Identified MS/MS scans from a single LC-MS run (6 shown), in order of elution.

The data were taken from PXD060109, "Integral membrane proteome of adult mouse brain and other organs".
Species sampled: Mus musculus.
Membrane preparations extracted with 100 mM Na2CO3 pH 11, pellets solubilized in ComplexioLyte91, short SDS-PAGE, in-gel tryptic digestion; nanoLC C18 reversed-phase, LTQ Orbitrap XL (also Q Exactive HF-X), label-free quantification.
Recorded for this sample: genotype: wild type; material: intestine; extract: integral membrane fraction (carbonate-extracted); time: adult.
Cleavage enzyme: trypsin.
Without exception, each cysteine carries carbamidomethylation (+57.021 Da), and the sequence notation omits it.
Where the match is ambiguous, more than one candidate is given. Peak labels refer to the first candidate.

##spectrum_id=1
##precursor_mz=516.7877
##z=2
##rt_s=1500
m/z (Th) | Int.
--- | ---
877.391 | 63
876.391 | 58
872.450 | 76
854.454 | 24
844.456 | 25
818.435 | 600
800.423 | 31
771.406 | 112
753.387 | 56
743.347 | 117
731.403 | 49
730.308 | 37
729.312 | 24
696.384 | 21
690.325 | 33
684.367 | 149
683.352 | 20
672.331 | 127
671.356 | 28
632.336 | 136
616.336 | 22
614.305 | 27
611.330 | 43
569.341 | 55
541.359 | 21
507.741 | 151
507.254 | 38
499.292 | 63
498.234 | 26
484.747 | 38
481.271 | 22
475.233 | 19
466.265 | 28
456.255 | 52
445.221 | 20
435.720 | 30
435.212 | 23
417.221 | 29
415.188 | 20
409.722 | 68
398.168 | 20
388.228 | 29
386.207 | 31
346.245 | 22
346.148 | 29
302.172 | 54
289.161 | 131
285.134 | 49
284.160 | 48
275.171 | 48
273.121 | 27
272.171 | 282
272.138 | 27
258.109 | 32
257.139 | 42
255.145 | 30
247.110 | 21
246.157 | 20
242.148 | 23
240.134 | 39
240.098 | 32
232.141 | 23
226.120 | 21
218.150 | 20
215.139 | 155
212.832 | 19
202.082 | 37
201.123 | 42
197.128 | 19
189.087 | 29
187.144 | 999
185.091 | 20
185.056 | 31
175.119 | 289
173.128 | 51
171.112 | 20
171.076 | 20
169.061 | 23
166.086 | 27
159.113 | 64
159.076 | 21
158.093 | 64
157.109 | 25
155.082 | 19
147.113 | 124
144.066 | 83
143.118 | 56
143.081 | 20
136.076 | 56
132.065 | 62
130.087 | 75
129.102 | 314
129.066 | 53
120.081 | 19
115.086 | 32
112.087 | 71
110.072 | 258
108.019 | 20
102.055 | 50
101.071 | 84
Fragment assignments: 147.11: y1 | 218.15: y2 | 346.25: y3 | 632.34: y6 | 731.40: y7 | 818.44: y8 | 409.72: y8^2 | 466.27: y9^2 | 215.14: b2 | 302.17: b3 | 129.10: y1-18 | 130.09: y1-17 | 201.12: y2-17 | 800.42: y8-18 | 197.13: b2-18 | 284.16: b3-18 | 187.14: a2
Ranked matches: {"TISVDGNKAK": "99%"}
Monoisotopic mass: 1031.5611 Da; Error: -0.3 ppm

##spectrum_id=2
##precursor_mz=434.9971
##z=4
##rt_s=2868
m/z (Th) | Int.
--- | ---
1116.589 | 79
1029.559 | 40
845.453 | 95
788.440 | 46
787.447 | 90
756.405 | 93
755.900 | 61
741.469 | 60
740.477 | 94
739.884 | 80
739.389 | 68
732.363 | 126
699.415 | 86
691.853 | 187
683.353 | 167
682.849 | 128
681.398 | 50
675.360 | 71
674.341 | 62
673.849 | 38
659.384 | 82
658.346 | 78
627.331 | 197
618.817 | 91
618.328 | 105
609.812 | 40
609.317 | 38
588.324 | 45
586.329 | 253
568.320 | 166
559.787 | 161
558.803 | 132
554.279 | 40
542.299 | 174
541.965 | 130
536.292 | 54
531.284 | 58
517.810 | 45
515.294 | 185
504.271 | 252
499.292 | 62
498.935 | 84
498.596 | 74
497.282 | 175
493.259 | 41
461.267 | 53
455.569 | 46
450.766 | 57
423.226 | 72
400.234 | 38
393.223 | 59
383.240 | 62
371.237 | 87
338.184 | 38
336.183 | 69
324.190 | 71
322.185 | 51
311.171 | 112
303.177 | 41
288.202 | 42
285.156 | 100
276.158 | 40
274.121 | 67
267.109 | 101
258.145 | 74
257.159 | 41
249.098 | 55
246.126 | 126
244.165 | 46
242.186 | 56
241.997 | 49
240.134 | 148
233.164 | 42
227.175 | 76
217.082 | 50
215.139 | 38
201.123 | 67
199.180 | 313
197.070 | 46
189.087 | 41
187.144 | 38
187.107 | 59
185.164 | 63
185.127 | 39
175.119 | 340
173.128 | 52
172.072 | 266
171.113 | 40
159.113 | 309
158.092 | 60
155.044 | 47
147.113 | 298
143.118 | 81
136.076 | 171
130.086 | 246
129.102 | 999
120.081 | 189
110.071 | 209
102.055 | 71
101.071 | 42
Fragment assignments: 147.11: y1 | 276.16: y2 | 659.38: y5 | 787.45: y6 | 450.77: y7^2 | 1029.56: y8 | 515.29: y8^2 | 1116.59: y9 | 558.80: y9^2 | 627.33: y10^2 | 691.85: y11^2 | 755.90: y12^2 | 504.27: y12^3 | 541.97: y13^3 | 227.18: b2 | 129.10: y1-18 | 130.09: y1-17 | 258.15: y2-18 | 618.33: y10-18^2 | 618.82: y10-17^2 | 682.85: y11-18^2 | 531.28: b9-17^2 | 199.18: a2 | 101.07: immonium Q | 102.06: immonium E | 110.07: immonium H | 542.30: y13^3 M+1 | 683.35: y11-18^2 M+1 | 756.41: y12^2 M+1
Ranked matches: {"LLKEHSELQNRLEK": "99%"}
Monoisotopic mass: 1735.9581 Da; Error: +0.7 ppm

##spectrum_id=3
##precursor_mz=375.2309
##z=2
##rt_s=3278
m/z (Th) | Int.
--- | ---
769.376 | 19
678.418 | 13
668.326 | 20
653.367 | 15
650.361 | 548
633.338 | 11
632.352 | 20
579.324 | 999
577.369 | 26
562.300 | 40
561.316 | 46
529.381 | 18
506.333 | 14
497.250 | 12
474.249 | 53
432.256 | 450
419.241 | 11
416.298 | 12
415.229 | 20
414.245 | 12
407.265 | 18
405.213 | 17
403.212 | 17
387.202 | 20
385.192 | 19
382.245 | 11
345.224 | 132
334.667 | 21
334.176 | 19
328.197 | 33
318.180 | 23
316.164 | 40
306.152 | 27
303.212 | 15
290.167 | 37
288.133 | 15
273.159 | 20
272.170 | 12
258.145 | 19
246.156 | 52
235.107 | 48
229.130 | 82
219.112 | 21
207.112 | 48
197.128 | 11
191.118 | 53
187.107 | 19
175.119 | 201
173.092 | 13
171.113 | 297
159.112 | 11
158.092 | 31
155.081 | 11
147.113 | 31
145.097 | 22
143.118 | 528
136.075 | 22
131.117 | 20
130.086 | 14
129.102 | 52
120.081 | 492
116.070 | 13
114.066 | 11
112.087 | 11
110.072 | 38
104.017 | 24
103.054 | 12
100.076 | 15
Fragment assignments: 147.11: y1 | 407.27: y3 | 506.33: y4 | 577.37: y5 | 678.42: y6 | 173.09: b2 | 129.10: y1-18 | 130.09: y1-17 | 155.08: b2-18 | 145.10: a2 | 120.08: immonium F
Ranked matches: {"ATAVFIK": "90%"}
Monoisotopic mass: 748.4483 Da; Error: -1.4 ppm

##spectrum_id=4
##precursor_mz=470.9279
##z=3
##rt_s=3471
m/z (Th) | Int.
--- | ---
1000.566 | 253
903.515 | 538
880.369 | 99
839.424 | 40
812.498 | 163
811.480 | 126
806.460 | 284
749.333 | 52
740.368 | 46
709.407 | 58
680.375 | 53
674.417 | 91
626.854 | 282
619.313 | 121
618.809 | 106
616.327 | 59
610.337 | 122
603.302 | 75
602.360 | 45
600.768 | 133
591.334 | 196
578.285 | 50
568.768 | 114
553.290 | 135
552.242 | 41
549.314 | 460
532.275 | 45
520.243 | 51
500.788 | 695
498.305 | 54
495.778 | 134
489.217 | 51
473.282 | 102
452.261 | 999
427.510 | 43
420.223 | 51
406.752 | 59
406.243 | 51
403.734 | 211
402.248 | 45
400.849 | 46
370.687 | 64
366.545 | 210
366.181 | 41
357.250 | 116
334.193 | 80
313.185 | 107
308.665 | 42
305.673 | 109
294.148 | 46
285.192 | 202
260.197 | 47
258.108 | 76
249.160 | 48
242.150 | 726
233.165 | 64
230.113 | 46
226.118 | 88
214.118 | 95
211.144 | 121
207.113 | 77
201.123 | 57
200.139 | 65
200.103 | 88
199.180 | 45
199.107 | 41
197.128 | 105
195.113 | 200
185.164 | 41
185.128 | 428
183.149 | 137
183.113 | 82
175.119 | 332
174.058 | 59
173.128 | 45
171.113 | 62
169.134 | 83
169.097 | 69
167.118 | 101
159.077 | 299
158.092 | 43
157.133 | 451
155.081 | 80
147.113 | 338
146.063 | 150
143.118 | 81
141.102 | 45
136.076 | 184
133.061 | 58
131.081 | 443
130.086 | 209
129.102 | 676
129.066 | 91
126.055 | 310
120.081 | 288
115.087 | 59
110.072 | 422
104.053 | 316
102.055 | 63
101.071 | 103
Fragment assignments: 147.11: y1 | 674.42: y7 | 811.48: y8 | 406.24: y8^2 | 498.31: y10^2 | 591.33: y12^2 | 626.85: y13^2 | 159.08: b2 | 230.11: b3 | 129.10: y1-18 | 130.09: y1-17 | 131.08: a2 | 102.06: immonium E | 110.07: immonium H
Ranked matches: {"SAAGEALHSLAGAKK": "90%"}
Monoisotopic mass: 1409.7627 Da; Error: -0.6 ppm

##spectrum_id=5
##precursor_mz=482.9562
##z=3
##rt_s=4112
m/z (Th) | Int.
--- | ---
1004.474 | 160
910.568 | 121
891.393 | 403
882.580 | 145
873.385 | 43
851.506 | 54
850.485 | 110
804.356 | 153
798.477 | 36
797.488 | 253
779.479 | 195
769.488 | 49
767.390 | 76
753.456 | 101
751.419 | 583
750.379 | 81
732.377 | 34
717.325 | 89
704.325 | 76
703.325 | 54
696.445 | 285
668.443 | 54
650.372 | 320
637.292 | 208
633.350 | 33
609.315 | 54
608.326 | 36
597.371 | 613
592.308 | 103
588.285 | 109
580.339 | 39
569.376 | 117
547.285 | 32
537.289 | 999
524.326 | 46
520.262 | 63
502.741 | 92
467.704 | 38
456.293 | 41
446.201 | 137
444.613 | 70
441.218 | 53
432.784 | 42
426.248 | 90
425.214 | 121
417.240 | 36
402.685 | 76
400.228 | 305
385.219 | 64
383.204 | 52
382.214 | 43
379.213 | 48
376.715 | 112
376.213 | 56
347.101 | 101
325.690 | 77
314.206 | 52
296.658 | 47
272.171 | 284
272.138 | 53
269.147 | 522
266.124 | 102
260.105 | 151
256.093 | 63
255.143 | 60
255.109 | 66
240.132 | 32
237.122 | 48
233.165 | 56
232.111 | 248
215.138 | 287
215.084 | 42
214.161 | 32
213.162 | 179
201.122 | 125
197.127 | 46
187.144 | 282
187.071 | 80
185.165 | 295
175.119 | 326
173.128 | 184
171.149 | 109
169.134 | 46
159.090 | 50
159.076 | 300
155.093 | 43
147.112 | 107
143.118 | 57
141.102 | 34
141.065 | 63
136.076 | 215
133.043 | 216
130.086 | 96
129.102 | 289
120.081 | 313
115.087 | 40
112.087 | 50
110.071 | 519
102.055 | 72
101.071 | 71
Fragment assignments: 175.12: y1 | 272.17: y2 | 400.23: y3 | 537.29: y4 | 269.15: y4^2 | 650.37: y5 | 325.69: y5^2 | 751.42: y6 | 376.21: y6^2 | 850.49: y7 | 444.61: y11^3 | 272.14: b2 | 385.22: b3 | 597.37: b5 | 696.45: b6 | 797.49: b7 | 910.57: b8 | 255.14: y2-17 | 383.20: y3-17 | 520.26: y4-17 | 633.35: y5-17 | 417.24: y7-17^2 | 255.11: b2-17 | 580.34: b5-17 | 779.48: b7-18 | 569.38: a5 | 668.44: a6 | 769.49: a7 | 882.58: a8 | 173.13: int(VT-28) | 187.14: int(TI-28) | 197.13: int(TI-18) | 201.12: int(VT) | 215.14: int(TI) | 266.12: int(HQ) | 314.21: int(IVT) | 101.07: immonium Q | 110.07: immonium H | 112.09: immonium R-17
Ranked matches: {"DRIVIVTIHQPR": "99%"}
Monoisotopic mass: 1445.8467 Da; Error: +0.1 ppm
Likely co-fragmented peptide: DACVISSEFHER, charge 3, m/z 483.89; its peaks: 187.07: b2 | 347.10: b3 | 441.22: y3 | 588.29: y4 | 891.39: y7 | 1004.47: y8

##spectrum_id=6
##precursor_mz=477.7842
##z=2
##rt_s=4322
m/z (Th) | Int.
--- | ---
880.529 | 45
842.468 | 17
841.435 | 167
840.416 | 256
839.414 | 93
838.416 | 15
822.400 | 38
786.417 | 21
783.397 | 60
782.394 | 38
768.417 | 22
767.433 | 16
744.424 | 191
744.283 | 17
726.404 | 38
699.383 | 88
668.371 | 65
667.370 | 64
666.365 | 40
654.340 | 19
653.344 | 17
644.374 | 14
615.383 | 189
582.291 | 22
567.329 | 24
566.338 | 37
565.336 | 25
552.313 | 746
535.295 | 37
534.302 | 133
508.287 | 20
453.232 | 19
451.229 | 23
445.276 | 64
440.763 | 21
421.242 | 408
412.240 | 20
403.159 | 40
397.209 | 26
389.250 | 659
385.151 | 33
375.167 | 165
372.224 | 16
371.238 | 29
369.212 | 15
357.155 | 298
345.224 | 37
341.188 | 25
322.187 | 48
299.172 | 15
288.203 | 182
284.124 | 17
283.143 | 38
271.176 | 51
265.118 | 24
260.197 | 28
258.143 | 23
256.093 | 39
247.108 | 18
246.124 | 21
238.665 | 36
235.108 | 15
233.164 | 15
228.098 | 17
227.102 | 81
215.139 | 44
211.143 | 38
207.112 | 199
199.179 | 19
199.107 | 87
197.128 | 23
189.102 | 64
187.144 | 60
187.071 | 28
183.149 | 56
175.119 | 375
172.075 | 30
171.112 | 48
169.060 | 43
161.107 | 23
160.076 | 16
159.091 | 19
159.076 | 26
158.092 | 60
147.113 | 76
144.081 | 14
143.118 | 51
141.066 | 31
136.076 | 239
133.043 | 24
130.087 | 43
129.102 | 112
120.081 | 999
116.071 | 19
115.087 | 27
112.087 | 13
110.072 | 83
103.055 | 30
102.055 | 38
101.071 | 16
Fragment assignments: 147.11: y1 | 260.20: y2 | 445.28: y4 | 615.38: y6 | 744.42: y7 | 421.24: y8^2 | 211.14: b2 | 397.21: b4 | 129.10: y1-18 | 130.09: y1-17 | 412.24: y8-18^2 | 183.15: a2 | 369.21: a4 | 101.07: immonium Q | 102.06: immonium E
Ranked matches: {"LPEGIGQLK": "90%"}
Monoisotopic mass: 953.5546 Da; Error: -0.8 ppm